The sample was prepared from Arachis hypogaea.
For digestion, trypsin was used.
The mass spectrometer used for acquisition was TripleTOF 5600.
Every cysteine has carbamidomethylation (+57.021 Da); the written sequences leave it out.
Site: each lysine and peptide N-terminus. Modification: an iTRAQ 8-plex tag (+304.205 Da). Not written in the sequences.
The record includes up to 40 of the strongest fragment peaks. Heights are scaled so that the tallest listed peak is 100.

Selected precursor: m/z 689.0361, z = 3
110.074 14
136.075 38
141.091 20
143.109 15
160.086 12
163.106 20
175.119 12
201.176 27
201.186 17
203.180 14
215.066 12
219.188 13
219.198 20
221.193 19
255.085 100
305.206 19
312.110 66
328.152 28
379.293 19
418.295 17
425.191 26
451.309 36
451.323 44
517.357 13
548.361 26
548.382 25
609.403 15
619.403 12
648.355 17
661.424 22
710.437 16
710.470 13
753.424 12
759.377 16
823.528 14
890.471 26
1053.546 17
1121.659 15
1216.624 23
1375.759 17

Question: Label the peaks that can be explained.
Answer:
| m/z | ion |
|---|---|
| 451.323 | y1 |
| 548.361 | y2 |
| 619.403 | y3 |
| 1375.759 | y9 |
| 890.471 | b6 |
| 1053.546 | b7 |
| 1216.624 | b8 |
| 759.377 | b5-H2O |
| 136.075 | imm. Y |

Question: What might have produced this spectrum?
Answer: GVDNSIYYMVAPK, 0.99

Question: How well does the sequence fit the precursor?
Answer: -15.0 ppm, based on a calculated m/z of 689.0465.